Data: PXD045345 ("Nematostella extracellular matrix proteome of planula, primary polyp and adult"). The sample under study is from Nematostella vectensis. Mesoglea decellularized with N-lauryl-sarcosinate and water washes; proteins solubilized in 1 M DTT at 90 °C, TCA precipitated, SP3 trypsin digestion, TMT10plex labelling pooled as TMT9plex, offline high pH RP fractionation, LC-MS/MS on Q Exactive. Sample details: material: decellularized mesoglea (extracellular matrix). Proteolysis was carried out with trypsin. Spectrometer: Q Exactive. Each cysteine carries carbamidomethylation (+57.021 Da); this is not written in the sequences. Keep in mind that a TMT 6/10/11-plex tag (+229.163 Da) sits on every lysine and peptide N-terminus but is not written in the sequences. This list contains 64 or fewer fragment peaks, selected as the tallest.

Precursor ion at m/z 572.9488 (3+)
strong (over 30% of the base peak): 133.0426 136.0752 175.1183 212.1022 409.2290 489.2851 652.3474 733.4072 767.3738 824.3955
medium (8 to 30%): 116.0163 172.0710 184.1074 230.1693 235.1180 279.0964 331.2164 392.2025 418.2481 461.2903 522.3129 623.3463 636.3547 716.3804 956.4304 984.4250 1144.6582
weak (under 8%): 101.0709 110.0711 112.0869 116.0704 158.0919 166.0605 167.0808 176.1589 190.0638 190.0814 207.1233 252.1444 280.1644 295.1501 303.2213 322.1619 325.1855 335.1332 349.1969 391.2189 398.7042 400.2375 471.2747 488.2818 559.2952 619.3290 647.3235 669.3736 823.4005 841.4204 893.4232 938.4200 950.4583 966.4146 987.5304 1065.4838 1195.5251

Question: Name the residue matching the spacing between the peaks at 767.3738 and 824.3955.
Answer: A gap of 57.0217 fits glycine (G), residue mass 57.0215.

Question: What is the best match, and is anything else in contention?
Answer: TSAYDGCPNLPHR (99%)

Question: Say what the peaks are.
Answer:
m/z 175.1183: y_1
m/z 409.2290: y_3
m/z 522.3129: y_4
m/z 636.3547: y_5
m/z 733.4072: y_6
m/z 950.4583: y_8
m/z 1065.4838: y_9
m/z 331.2164: b_1
m/z 418.2481: b_2
m/z 489.2851: b_3
m/z 652.3474: b_4
m/z 767.3738: b_5
m/z 824.3955: b_6
m/z 984.4250: b_7
m/z 1195.5251: b_9
m/z 158.0919: y_1-NH3
m/z 295.1501: y_2-NH3
m/z 391.2189: y_3-H2O
m/z 392.2025: y_3-NH3
m/z 619.3290: y_5-NH3
m/z 716.3804: y_6-NH3
m/z 400.2375: b_2-H2O
m/z 471.2747: b_3-H2O
m/z 966.4146: b_7-H2O
m/z 303.2213: a_1
m/z 461.2903: a_3
m/z 956.4304: a_7
m/z 184.1074: internal PN-CO
m/z 207.1233: internal PH-CO
m/z 212.1022: internal PN
m/z 235.1180: internal PH
m/z 279.0964: internal YD
m/z 325.1855: internal PNL
m/z 559.2952: internal PNLPH
m/z 110.0711: imm(H)
m/z 112.0869: imm(R-NH3)
m/z 133.0426: imm(C(cam))
m/z 136.0752: imm(Y)
m/z 230.1693: tag ion

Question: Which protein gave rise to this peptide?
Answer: Uncharacterized protein (NEMVEDRAFT_v1g235305, A7SDG1), residues 310 to 322.

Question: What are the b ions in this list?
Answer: b1, b2, b3, b4, b5, b6, b7 and b9.

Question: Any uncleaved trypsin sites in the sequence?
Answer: No.